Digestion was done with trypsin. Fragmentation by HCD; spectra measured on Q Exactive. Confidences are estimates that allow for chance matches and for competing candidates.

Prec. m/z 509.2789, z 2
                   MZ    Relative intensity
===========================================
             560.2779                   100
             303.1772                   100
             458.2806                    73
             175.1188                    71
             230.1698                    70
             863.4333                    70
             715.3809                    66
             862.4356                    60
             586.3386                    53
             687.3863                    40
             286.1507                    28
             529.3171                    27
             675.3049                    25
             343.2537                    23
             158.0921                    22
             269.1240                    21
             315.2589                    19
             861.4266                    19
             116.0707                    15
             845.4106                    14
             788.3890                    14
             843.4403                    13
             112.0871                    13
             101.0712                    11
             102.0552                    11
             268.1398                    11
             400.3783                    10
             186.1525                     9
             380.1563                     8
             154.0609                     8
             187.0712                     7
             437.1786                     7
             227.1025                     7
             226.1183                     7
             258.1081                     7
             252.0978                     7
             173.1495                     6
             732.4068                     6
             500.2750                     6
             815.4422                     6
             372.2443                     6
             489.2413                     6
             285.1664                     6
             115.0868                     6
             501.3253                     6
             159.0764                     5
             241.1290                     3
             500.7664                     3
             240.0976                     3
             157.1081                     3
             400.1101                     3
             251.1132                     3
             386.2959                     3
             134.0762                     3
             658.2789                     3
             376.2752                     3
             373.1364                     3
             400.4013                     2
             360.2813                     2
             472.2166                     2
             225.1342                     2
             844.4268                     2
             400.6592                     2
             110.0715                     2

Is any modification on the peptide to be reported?
Yes. Modification(s): a TMT 6/10/11-plex tag on the N-terminus.

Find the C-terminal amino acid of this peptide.
Arginine, R.

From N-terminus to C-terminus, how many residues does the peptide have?
It contains 7 residues.

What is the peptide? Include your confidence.
[TMT6plex]-LDAGEQR
How sure: confident

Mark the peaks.
imm Q	101.0712
imm E	102.0552
imm R-NH3	112.0871
y1-H2O	157.1081
y1-NH3	158.0921
DA-CO internal	159.0764
y1	175.1188
DA internal	187.0712
whole tag	230.1698
EQ-H2O internal	240.0976
EQ internal	258.1081
y2-H2O	285.1664
y2-NH3	286.1507
y2	303.1772
a1	315.2589
b1	343.2537
DAGE internal	373.1364
b2	458.2806
y4-NH3	472.2166
y4	489.2413
parent-H2O²⁺	500.2750
parent-NH3²⁺	500.7664
a3	501.3253
b3	529.3171
y5	560.2779
b4	586.3386
y6-NH3	658.2789
y6	675.3049
a5	687.3863
b5	715.3809
a6	815.4422
b6	843.4403